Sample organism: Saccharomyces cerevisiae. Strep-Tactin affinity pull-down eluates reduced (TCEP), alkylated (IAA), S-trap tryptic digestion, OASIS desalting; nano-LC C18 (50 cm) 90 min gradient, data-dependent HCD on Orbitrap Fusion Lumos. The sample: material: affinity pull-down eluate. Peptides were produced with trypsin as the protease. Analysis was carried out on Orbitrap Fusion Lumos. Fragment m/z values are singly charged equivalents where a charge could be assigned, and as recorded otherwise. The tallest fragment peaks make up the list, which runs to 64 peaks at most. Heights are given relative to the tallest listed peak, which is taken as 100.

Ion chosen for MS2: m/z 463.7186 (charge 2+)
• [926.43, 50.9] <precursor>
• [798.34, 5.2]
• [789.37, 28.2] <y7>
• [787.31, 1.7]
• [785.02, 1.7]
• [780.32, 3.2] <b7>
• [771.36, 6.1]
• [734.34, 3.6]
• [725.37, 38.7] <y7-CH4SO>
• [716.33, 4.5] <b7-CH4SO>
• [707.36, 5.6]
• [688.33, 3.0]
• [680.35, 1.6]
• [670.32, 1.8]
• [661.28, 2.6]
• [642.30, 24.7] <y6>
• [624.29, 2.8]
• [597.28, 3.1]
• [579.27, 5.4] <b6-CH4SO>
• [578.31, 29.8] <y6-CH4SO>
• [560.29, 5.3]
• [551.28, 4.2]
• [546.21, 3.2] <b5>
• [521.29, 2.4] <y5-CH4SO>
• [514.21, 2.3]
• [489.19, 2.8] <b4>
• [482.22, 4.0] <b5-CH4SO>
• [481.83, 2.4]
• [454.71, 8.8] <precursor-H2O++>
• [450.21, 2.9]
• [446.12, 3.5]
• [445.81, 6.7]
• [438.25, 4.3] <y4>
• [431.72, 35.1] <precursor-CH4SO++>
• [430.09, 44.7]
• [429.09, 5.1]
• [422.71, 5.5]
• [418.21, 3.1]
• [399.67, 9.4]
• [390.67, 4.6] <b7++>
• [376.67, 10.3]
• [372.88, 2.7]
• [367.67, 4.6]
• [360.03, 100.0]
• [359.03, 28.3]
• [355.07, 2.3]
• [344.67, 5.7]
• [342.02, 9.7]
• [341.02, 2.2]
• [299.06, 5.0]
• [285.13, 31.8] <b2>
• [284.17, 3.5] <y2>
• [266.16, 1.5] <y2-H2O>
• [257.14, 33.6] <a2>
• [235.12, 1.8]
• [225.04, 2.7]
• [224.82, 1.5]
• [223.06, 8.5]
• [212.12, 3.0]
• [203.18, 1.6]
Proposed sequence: HFGM[Oxidation]GPHK
ID confidence: secure
Could also be: none
Formula: C41H59N13O10S | Calculated mass: 925.4229 Da | Explained intensity: 50% | Bond coverage: 6 of 7 | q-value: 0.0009 | Organism: Saccharomyces cerevisiae | Measured neutral mass: 925.423 Da | Residues whose order the peaks leave open: G3-M4